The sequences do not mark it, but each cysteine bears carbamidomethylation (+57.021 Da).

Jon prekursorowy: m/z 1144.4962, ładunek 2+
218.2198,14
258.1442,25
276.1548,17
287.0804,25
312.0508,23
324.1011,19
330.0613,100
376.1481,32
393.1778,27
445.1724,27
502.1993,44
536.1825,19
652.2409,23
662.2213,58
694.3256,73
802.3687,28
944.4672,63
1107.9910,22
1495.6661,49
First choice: [-17.0265]-QTYCGSIGAEYMHITSTEEK
Match probability: 90%
Could also be: none
Formula: C97H146N24O36S2 | Mass error: +0.2 ppm | Bond coverage: 6 of 19 | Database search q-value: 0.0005 | Observed mass: 2286.978 Da | Order taken from the database: Q1-Y3, G5-I7, G8-M12, H13-I14, T15-E18, E19-K20
Peak labels:
m/z 258.1442: y2-H2O
m/z 276.1548: y2
m/z 324.1011: int YC
m/z 376.1481: b3
m/z 536.1825: b4
m/z 662.2213: b6-H2O
m/z 694.3256: y6
m/z 944.4672: y8
m/z 1495.6661: y13

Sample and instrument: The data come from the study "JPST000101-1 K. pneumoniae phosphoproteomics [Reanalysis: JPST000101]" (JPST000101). Sample species: Klebsiella pneumoniae. Conditions of this sample: extract: phosphopeptide enrichment. Proteins were digested with trypsin. The instrument used was TripleTOF 5600.